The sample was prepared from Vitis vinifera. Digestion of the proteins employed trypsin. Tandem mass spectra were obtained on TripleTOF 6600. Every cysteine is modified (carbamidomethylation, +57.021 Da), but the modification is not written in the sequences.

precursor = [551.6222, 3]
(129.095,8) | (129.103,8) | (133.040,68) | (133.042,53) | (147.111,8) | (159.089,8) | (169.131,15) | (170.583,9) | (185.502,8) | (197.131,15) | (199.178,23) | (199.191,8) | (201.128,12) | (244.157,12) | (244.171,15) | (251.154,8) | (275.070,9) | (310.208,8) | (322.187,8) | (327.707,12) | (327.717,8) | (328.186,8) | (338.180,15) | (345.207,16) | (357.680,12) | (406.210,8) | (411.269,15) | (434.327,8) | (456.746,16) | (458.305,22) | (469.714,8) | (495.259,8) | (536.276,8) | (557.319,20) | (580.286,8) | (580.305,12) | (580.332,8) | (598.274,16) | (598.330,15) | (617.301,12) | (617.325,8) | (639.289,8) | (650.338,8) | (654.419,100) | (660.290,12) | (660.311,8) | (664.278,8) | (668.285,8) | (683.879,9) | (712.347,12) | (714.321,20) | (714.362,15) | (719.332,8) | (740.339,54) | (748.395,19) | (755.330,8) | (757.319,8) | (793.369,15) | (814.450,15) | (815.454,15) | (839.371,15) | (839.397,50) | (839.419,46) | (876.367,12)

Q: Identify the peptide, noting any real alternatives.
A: VTHIECVCPVITPK
Match probability: 99%

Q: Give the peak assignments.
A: 129.103 = y1-18; 133.042 = imm C(cam); 147.111 = y1; 201.128 = b2; 244.171 = y2; 310.208 = internal-PVI; 327.717 = y6^2; 328.186 = y3-17; 338.180 = b3; 345.207 = y3; 458.305 = y4; 580.305 = b5; 598.274 = b10^2; 654.419 = y6; 712.347 = a6; 740.339 = b6; 814.450 = y7; 815.454 = y7 iso1; 839.397 = b7

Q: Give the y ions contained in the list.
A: y1, y2, y3, y4, y6 and y7.

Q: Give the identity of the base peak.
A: Peak at m/z 654.419, assigned y6: the last 6 residues (PVITPK), charge 1+.

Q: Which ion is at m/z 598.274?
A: Ion b10^2 is the peak at m/z 598.274: the first 10 residues (VTHIECVCPV), charge 2+.